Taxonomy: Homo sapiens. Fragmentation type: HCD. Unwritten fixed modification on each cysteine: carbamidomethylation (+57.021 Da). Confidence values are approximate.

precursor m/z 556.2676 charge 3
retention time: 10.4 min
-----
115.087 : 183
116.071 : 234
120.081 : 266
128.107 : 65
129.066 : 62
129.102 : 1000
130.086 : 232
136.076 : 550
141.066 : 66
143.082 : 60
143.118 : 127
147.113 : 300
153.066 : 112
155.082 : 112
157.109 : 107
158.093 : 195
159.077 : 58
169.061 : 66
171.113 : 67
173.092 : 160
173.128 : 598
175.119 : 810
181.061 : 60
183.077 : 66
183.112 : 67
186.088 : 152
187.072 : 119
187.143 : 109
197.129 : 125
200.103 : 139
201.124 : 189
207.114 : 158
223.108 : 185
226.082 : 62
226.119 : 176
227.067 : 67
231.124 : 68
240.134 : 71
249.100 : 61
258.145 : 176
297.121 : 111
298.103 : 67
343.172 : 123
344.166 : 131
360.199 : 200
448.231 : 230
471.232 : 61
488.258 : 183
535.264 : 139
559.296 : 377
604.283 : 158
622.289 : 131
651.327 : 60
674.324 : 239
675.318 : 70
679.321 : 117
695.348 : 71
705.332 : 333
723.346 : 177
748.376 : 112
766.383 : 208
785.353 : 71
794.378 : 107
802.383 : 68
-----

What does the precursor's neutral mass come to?
1665.781 Da [(m/z − 1.00728) × 3].

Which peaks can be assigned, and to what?
175.12 (y1 +R), 360.20 (y3 +GQ), 488.26 (y4 +Q), 559.30 (y5 +A), 674.32 (y6 +D), 802.38 (y7 +Q), 448.23 (b4), 535.26 (b5 +S), 622.29 (b6 +S), 723.35 (b7 +T), 794.38 (b8 +A), 157.11 (y1-H2O), 158.09 (y1-NH3), 343.17 (y3-NH3), 471.23 (y4-NH3), 785.35 (y7-NH3), 604.28 (b6-H2O), 705.33 (b7-H2O), 695.35 (a7), 766.38 (a8), 120.08 (F immonium)

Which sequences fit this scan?
RGSFSSTAAQDAQGQR - 99%